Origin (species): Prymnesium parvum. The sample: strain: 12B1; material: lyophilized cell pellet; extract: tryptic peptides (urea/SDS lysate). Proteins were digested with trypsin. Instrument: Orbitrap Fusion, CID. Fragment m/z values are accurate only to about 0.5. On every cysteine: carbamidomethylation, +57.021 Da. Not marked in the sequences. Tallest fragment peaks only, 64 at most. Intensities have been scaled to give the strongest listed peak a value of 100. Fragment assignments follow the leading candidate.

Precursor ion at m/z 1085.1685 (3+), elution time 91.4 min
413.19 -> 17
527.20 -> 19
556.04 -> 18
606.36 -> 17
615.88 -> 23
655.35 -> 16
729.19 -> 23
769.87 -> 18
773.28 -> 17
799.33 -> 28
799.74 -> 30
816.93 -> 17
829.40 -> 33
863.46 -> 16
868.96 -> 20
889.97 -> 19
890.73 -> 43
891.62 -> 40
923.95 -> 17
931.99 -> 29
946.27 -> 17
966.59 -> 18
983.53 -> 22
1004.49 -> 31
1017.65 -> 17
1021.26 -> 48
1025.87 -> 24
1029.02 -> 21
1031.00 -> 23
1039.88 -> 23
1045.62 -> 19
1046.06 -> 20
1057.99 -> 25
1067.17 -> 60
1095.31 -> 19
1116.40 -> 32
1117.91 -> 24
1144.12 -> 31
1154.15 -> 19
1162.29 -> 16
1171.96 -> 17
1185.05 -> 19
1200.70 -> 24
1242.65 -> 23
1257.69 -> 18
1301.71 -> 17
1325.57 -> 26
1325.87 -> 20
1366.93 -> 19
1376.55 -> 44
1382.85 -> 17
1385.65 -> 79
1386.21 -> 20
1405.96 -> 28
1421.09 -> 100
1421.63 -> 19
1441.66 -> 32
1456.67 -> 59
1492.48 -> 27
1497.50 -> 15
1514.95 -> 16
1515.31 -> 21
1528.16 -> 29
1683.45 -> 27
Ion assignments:
mz,ion
890.73,y_8
1117.91,y_10
923.95,y_17++
1017.65,y_19++
1046.06,y_20++
1185.05,y_22++
1242.65,y_23++
1385.65,y_26++
1421.09,y_27++
1456.67,y_28++
1492.48,y_29++
1528.16,y_30++
413.19,b_5
655.35,b_8
1116.40,b_23-H2O++
1004.49,y_9 or b_21++
Sequences that fit:
#1 AQAAAAGNDDM[Oxidation]MGGMGMSPNLEINPTHPVVLK [tentative]
#2 AQAAAAGNDDMM[Oxidation]GGMGMSPNLEINPTHPVVLK [tentative]
Localization is not certain.
Organism: Prymnesium parvum; Neutral mass: 3252.484 Da